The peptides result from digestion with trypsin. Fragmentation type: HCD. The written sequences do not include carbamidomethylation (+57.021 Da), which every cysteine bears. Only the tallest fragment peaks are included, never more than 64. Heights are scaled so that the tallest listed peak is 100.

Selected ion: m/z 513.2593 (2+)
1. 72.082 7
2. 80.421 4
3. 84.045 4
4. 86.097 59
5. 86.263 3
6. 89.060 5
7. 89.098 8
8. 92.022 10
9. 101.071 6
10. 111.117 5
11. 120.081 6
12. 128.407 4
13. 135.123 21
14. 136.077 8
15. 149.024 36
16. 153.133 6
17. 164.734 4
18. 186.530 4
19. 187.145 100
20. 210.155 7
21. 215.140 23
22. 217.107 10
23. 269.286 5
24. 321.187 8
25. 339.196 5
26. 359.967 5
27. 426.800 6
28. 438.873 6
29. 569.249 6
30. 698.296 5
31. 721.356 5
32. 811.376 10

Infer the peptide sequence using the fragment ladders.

The precursor is at m/z 513.2593, its charge is 2+, and its neutral mass is 1024.504 Da.

The y series is read from the C-terminus and starts from water plus a proton (19.018):
y1 153.133: +134.115 = K(+6.02)
y2 210.155: +57.022 = G
y3 339.196: +129.041 = E
y5 569.249: +230.053 = a gap consistent with D + D
y6 698.296: +129.047 = E
y7 811.376: +113.080 = L/I
MH+ - last y ion: 214.14 = a gap that may be L/I + T (this step gives no order)

Partial sequence: [gap 214.14]LE[gap 230.053]EGK[+6.0201]. Leu and Ile weigh the same, so both are written L.

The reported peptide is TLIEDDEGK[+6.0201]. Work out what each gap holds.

214.14 = TL (calculated 214.132)
230.053 = DD (calculated 230.054)
The whole peptide comes to 1024.502 Da, against 1024.504 measured.

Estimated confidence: 99%
Fragment assignments: imm(E-H2O) at 84.045, imm(L/I) at 86.097, y1-H2O at 135.123, y1 at 153.133, a2 at 187.145, y2 at 210.155, b2 at 215.140, y3-H2O at 321.187, y3 at 339.196, y5 at 569.249, y6 at 698.296, y7 at 811.376